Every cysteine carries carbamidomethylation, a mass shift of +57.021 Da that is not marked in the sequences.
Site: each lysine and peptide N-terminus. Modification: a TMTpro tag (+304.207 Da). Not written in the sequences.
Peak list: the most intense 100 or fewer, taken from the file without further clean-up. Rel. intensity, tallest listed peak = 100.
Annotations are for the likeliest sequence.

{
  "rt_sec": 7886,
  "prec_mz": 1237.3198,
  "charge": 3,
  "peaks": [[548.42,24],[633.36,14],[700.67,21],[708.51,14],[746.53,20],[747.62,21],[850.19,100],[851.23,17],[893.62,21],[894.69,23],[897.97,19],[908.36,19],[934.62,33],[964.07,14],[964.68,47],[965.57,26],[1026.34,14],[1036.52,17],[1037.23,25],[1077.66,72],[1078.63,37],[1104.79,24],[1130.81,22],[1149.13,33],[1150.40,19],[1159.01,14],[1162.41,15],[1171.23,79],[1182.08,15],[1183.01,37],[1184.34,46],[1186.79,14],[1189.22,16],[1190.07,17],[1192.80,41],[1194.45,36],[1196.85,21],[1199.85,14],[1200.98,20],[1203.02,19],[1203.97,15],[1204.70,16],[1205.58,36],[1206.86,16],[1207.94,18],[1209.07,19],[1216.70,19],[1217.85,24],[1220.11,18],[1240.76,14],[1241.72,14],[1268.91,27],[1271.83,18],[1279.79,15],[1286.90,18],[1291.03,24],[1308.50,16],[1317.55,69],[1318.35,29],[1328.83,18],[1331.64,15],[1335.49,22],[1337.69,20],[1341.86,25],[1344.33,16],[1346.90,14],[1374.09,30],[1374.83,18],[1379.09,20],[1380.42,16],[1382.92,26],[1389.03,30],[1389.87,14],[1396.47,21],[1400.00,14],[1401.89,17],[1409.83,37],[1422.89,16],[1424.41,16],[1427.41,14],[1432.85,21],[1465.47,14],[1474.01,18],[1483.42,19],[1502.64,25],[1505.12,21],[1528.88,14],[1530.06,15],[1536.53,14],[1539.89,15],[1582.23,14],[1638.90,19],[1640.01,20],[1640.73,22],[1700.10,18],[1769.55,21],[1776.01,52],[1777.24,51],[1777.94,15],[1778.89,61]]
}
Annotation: 548.42 [y2+], 708.51 [y3+], 934.62 [y5+], 1130.81 [y7+], 1286.90 [y8+], 1400.00 [y9+], 700.67 [y9++], 1528.88 [y10+], 850.19 [y12++], 1317.55 [y20++], 1374.09 [y21++], 633.36 [b3+], 746.53 [b4+], 893.62 [b5+], 964.68 [b6+], 1077.66 [b7+], 1240.76 [b8+], 1337.69 [b9+], 1638.90 [b12+], 1291.03 [b20++], 1389.03 [b22++], 1582.23 [b25++], 1382.92 [y9-NH3+], 965.57 [b6+ 13C], 1078.63 [b7+ 13C], 1530.06 [y10+ 13C], 1640.01 [b12+ 13C]
Call: QAELFALYPSVDEEDAVEIRPVPECPK (0.99)
Precursor mass error: +4.6 ppm; Matched intensity: 32%; Bonds covered: 16 of 26; Organism: Homo sapiens; Order not fixed by the main ion series: Q1-E3, S10-D12, E13-D15, A16-V17, P21-V22, P23-E24, P26-K27

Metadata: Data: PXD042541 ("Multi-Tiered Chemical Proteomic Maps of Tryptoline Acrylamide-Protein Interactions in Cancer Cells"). Origin (species): Homo sapiens. The study maps protein targets of stereochemically defined, alkyne-tagged tryptoline acrylamide electrophiles (stereoprobes) in human cancer cells. It combines protein-directed and cysteine-directed activity-based protein profiling of compound-treated cells. Each run appears to combine several compound treatments in one multiplexed sample. Recorded for this sample: strain: Ramos; material: cells. The proteins had been digested by trypsin. Dissociation method: CID. Expect fragment mass errors of up to 0.5 m/z.